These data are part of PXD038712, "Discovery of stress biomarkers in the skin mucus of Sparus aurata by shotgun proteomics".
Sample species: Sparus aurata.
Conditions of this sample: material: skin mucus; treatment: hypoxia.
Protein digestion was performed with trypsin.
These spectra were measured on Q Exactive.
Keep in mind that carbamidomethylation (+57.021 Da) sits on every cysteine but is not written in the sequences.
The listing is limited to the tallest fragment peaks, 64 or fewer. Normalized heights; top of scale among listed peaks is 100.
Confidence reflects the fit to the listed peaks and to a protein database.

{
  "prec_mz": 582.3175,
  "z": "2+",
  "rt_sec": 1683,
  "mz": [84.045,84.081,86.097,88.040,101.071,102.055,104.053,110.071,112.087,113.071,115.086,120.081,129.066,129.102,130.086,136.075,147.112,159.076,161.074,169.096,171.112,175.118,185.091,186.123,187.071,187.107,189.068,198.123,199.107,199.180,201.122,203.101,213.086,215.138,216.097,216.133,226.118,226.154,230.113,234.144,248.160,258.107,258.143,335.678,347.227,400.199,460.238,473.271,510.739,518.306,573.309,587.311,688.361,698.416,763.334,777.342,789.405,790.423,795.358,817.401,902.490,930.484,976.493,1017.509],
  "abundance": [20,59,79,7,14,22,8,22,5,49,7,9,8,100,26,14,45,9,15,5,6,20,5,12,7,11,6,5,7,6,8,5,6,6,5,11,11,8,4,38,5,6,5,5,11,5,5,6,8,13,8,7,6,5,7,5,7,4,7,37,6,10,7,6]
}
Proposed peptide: RTSLETELSK
P(correct): 0.99
Modifications: none; Formula: C48H86N14O19; Calculated mass: 1162.6194 Da; Organism: Sparus aurata; Measured neutral mass: 1162.620 Da
What each peak is: 84.045 -> Imm-E-H2O; 84.081 -> Imm-K-NH3; 86.097 -> Imm-L/I; 102.055 -> Imm-E; 112.087 -> Imm-R-NH3; 129.102 -> y1-H2O+; 130.086 -> y1-NH3+; 147.112 -> y1+; 216.133 -> y2-H2O+; 234.144 -> y2+; 335.678 -> b6-H2O++; 347.227 -> y3+; 400.199 -> b7-H2O++; 573.309 -> p-H2O++; 587.311 -> b5+; 688.361 -> b6+; 789.405 -> a7+; 817.401 -> b7+; 902.490 -> a8+; 930.484 -> b8+; 1017.509 -> b9+